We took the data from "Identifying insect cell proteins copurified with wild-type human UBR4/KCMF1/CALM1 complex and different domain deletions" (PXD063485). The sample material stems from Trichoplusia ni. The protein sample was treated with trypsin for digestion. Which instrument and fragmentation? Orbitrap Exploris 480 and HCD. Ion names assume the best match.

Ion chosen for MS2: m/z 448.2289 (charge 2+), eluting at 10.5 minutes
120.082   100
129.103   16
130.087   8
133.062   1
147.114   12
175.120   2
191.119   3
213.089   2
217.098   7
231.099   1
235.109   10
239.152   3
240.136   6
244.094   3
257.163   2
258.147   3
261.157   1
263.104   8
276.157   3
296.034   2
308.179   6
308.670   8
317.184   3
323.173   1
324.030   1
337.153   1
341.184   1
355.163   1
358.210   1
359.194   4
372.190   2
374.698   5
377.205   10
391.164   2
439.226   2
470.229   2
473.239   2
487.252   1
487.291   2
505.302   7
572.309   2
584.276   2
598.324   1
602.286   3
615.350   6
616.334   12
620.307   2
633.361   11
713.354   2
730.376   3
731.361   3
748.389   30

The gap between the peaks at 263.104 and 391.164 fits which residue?
A gap of 128.060 fits glutamine (Q), residue mass 128.059.

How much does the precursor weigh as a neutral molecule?
Neutral mass: 894.443 Da; formula: (m/z − 1.00728) × 2.

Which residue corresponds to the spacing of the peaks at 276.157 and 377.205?
Subtraction gives 101.048, which matches the residue mass of threonine (T) (101.048).

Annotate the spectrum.
147.114 y(1)
276.157 y(2)
377.205 y(3)
505.302 y(4)
633.361 y(5)
317.184 y(5)++
748.389 y(6)
374.698 y(6)++
263.104 b(2)
391.164 b(3)
620.307 b(5)
129.103 y(1)-H2O
130.087 y(1)-NH3
258.147 y(2)-H2O
359.194 y(3)-H2O
487.291 y(4)-H2O
615.350 y(5)-H2O
616.334 y(5)-NH3
308.179 y(5)-H2O++
308.670 y(5)-NH3++
730.376 y(6)-H2O
731.361 y(6)-NH3
235.109 a(2)
439.226 precursor-H2O++
213.089 int. TE-H2O
231.099 int. TE
244.094 int. DQ
257.163 int. QK
358.210 int. QKT
372.190 int. DQK
473.239 int. DQKT
487.252 int. QKTE
120.082 Imm-F

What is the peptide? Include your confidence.
FDQKTEK
Confidence: 99%
Competing matches: none in contention

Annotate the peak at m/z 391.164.
m/z: 391.164 | Ion: b(3) | Description: the first 3 residues (FDQ), charge 1+

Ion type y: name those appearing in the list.
y1, y2, y3, y4, y5 and y6.

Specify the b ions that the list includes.
b2, b3 and b5.